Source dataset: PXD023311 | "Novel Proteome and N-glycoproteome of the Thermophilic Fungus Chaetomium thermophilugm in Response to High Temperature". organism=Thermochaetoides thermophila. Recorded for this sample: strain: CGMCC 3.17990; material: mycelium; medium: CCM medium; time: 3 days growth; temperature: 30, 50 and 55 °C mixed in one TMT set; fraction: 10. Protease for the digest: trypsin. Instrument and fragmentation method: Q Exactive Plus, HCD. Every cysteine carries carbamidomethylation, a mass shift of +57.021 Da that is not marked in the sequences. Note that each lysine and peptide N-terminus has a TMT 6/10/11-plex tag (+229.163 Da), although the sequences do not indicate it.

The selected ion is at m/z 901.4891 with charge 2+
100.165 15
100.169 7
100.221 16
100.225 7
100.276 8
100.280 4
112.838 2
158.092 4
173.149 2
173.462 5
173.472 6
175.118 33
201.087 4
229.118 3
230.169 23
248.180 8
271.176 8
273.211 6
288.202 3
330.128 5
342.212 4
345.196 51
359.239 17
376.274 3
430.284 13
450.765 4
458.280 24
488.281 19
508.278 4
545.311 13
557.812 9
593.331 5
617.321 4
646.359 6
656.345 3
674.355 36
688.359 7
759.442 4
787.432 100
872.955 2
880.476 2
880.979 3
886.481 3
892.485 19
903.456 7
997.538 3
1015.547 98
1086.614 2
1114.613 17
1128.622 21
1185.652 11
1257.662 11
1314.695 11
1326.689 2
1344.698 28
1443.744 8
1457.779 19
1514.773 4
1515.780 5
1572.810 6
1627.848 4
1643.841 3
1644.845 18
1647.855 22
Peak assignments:
| m/z | ion |
|---|---|
| 175.118 | y(1) +R |
| 288.202 | y(2) +L |
| 359.239 | y(3) +A |
| 488.281 | y(4) +E |
| 617.321 | y(5) +E |
| 688.359 | y(6) +A |
| 508.278 | y(9)^2 +LDV |
| 1128.622 | y(10) +L |
| 1257.662 | y(11) +E |
| 1344.698 | y(12) +S |
| 1457.779 | y(13) +I |
| 345.196 | b(1) +D |
| 458.280 | b(2) +I |
| 545.311 | b(3) +S |
| 674.355 | b(4) +E |
| 787.432 | b(5) +L |
| 1015.547 | b(7) +LD |
| 1114.613 | b(8) +V |
| 1185.652 | b(9) +A |
| 1314.695 | b(10) +E |
| 1443.744 | b(11) +E |
| 1514.773 | b(12) +A |
| 1627.848 | b(13) +L |
| 158.092 | y(1)-17 |
| 271.176 | y(2)-17 |
| 342.212 | y(3)-17 |
| 1326.689 | y(12)-18 |
| 656.345 | b(4)-18 |
| 997.538 | b(7)-18 |
| 430.284 | a(2) |
| 646.359 | a(4) |
| 759.442 | a(5) |
| 1086.614 | a(8) |
| 892.485 | precursor-18^2 |
| 201.087 | AE internal |
| 229.118 | LD internal |
| 330.128 | AEE internal |
| 230.169 | tag ion |
| 1515.780 | b(12) M+1 |
ID: DISELLDVAEEALR
Chance of being right: 99%
Other contenders: none
Formula: C75[13C]4H133N18[15N]O28; Calculated monoisotopic mass: 1800.9672 Da; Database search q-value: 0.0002; From protein: IMP-specific 5'-nucleotidase 1 (CTHT_0011740, G0S0Z1); Location: 267-280; Taxon: Chaetomium thermophilum